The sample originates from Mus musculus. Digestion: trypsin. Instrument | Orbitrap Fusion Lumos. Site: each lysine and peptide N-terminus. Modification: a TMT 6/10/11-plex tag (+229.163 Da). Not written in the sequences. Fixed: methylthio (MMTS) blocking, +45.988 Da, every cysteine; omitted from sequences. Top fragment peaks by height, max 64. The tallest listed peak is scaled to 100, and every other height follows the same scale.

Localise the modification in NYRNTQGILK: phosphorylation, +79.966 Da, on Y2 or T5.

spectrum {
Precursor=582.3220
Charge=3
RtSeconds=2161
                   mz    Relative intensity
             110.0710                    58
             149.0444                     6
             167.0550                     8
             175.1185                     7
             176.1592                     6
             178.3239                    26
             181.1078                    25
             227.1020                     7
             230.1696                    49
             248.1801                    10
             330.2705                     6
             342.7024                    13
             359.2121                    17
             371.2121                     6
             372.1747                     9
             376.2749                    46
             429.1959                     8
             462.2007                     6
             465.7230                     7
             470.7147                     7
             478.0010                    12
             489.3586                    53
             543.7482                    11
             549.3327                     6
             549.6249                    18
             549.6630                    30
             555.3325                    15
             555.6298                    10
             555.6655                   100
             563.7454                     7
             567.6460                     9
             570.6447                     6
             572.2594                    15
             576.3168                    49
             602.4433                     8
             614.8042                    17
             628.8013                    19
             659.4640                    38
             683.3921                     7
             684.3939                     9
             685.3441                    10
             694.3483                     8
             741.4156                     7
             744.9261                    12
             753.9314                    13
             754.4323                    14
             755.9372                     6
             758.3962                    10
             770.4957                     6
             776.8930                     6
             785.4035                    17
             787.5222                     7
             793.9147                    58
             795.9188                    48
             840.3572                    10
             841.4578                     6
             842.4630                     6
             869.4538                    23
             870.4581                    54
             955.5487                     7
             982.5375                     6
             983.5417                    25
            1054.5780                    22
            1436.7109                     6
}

Site = Y2; peptide = NY(+79.97)RNTQGILK. Placement on Y2 fits b3++ at 372.1747 and b4++ at 429.1959; placement on T5 does not.

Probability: 99%
Marked peaks: 489.3586 (y2) | 230.1696 (intact tag) | 576.3168 (p-H2O+++) | 376.2749 (y1) | 659.4640 (y4) | 549.6630 (p-H3PO4+++) | 628.8013 (b8++) | 572.2594 (b7++) | 543.7482 (b6++) | 685.3441 (b9++) | 840.3572 (b4-NH3) | 372.1747 (b3++) | 602.4433 (y3) | 429.1959 (b4++) | 470.7147 (b5-H2O++) | 787.5222 (y5) | 563.7454 (b7-NH3++) | 770.4957 (y5-NH3)